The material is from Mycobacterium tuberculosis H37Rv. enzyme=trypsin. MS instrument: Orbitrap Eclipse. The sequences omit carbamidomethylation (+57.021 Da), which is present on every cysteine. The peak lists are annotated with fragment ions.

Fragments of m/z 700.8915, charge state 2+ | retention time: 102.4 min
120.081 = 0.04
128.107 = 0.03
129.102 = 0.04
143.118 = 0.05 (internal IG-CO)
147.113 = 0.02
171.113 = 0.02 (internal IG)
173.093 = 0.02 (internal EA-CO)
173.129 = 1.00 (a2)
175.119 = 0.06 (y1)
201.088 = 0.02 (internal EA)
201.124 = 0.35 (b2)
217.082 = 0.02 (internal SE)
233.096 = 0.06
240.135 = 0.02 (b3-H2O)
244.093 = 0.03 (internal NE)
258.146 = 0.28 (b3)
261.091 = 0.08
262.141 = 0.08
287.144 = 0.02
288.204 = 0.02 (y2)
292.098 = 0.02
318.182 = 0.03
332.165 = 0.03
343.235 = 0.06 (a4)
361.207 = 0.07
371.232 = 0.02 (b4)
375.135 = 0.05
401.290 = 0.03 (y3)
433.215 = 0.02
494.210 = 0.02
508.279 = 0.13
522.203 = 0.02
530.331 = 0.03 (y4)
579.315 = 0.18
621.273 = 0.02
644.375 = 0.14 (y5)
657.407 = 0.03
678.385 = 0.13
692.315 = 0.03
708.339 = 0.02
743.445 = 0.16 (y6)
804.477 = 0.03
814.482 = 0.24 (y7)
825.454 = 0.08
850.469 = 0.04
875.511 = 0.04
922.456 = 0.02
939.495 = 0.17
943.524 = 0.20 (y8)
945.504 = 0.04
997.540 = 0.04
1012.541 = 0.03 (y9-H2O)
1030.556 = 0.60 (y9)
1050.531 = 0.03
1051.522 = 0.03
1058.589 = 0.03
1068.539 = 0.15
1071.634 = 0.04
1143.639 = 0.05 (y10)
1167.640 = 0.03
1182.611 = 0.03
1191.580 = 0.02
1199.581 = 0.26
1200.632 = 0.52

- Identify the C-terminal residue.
  Residue: arginine (R).

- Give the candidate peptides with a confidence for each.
  1. SIGLSEAVNELIR - 99%
Looks chimeric with: TVMENFVAFVDK, charge 2, m/z 700.35; its peaks: y1 147.113, y2 262.141, b3 332.165, y3 361.207, y4 508.279, y5 579.315, y6 678.385, y7 825.454, y8 939.495, y9 1068.539, y10 1199.581